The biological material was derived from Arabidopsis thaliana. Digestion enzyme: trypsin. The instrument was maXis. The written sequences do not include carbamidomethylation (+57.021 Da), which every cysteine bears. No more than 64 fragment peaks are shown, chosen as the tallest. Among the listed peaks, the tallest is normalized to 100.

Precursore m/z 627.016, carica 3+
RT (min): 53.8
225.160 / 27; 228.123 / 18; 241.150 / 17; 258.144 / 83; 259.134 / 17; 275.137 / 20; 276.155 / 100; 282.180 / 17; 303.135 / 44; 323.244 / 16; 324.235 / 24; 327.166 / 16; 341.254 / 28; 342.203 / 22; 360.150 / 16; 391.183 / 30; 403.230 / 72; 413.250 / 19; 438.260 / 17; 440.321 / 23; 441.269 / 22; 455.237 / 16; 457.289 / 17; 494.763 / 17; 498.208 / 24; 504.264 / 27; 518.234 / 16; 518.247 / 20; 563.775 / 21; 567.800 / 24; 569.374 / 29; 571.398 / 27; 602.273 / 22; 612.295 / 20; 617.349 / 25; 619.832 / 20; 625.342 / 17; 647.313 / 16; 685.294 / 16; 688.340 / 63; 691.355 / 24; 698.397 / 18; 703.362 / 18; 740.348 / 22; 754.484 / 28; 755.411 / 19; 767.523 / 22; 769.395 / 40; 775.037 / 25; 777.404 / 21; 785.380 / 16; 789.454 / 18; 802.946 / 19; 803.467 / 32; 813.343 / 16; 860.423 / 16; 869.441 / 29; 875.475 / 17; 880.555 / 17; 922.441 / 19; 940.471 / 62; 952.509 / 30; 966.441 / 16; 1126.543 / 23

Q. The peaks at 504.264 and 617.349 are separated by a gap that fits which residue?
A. The residue matching the gap of 113.085 is leucine or isoleucine (L/I), residue mass 113.084.

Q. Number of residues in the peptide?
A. Its length is 16 residues.

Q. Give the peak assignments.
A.
276.155 → y2+ +EK
391.183 → y3+ +D
504.264 → y4+ +I
617.349 → y5+ +L
869.441 → y7+ +DH
940.471 → y8+ +A
1126.543 → y9+ +W
563.775 → y9++
341.254 → b3+ +KLV
440.321 → b4+ +V
258.144 → y2-H2O+
259.134 → y2-NH3+
225.160 → b2-NH3+
323.244 → b3-H2O+
342.203 → internal-VLE
441.269 → internal-VVLE

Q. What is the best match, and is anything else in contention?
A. KLVVLEAWADHLIDEK
Probability correct: 0.99